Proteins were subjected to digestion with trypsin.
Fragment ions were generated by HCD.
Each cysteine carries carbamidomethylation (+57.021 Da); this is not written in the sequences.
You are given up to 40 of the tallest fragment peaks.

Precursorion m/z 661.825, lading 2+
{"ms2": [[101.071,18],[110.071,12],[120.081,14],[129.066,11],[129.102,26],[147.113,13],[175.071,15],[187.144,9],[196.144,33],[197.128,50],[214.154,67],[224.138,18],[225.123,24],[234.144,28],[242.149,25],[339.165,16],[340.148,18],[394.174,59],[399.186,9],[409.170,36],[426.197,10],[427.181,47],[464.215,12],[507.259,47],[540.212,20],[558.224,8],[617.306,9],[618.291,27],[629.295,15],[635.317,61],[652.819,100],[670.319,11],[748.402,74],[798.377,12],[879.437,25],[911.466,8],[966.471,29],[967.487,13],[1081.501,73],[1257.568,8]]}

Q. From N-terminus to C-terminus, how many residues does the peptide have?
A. Number of residues: 11.

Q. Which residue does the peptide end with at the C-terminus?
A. K (lysine).

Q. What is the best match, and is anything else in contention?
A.
- QLDSMIQLCSK: firm, 99%

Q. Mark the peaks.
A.
a(1)	101.071
y(1)-H2O	129.102
y(1)	147.113
a(2)	214.154
b(2)-H2O	224.138
b(2)-NH3	225.123
y(2)	234.144
b(2)	242.149
b(3)-H2O	339.165
b(3)-NH3	340.148
y(3)	394.174
b(4)-H2O	426.197
b(4)-NH3	427.181
y(4)	507.259
b(5)-NH3	558.224
y(5)-H2O	617.306
y(5)-NH3	618.291
y(5)	635.317
precursor-H2O²⁺	652.819
b(6)-H2O	670.319
y(6)	748.402
b(7)-H2O	798.377
y(7)	879.437
b(8)-H2O	911.466
y(8)	966.471
y(9)	1081.501

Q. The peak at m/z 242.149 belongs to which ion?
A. For m/z 242.149, the assignment is b(2): the first 2 residues (QL), charge 1+.

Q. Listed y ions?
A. y1, y2, y3, y4, y5, y6, y7, y8 and y9.

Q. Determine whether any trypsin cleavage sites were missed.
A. No.

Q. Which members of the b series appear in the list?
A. b2.